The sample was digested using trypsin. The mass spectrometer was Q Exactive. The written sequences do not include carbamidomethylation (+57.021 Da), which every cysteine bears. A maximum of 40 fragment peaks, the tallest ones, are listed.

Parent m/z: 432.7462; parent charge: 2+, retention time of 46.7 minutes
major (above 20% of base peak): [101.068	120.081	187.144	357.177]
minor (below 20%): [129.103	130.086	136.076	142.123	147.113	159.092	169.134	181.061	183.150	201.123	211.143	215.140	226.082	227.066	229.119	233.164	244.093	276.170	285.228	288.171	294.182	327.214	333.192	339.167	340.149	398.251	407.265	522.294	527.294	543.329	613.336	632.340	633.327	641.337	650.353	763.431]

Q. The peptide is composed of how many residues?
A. It has 7 residues.

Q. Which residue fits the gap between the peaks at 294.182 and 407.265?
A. The residue mass of leucine or isoleucine (L/I) is 113.084, which matches the gap of 113.083.

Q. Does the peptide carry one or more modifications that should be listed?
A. No, none to report.

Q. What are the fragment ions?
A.
147.113,y1 +K
294.182,y2 +F
407.265,y3 +L
522.294,y4 +D
650.353,y5 +Q
763.431,y6 +L
215.140,b2 +TL
129.103,y1-H2O
130.086,y1-NH3
276.170,y2-H2O
632.340,y5-H2O
633.327,y5-NH3
187.144,a2
201.123,internal-DL-CO
229.119,internal-DL
244.093,internal-QD
357.177,internal-LQD
120.081,F immonium

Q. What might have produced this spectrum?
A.
* TLQDLFK (confidence 99%)
Probable second peptide in the scan: RGIAENIPIWK [z=3] - b3 327.214, y2 333.192, b4 398.251, b5 527.294, y4 543.329, b6 641.337